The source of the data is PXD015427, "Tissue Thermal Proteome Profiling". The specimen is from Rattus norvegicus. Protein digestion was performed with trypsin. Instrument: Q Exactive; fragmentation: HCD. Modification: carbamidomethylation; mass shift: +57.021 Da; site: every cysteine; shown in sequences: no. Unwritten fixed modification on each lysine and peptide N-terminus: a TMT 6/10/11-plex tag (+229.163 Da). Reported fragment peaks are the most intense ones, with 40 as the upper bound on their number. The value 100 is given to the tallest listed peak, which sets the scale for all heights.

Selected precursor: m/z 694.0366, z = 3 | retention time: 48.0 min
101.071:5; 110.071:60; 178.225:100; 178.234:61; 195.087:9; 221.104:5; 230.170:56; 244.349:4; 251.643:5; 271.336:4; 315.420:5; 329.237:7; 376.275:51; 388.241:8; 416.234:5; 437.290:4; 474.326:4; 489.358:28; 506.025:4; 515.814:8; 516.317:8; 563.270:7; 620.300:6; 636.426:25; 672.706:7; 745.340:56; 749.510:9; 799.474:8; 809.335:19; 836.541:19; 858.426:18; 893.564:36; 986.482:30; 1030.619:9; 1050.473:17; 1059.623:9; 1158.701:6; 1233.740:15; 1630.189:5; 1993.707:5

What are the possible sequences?
GEM(+15.99)MDLQHGSLFLK
Estimated confidence: 95%

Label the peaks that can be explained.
{"y1": 376.28, "y2": 489.36, "y3": 636.43, "y4": 749.51, "y5": 836.54, "y6": 893.56, "y7": 1030.62, "y7^2": 515.81, "b2": 416.23, "b3": 563.27, "b5": 809.34, "b7": 1050.47, "b5-CH4SO": 745.34, "b6-CH4SO": 858.43, "b7-CH4SO": 986.48, "a2": 388.24, "precursor-CH4SO^3": 672.71, "internal-HG": 195.09, "imm. Q": 101.07, "imm. H": 110.07, "whole tag": 230.17, "y7^2 isotope": 516.32}

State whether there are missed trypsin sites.
Zero.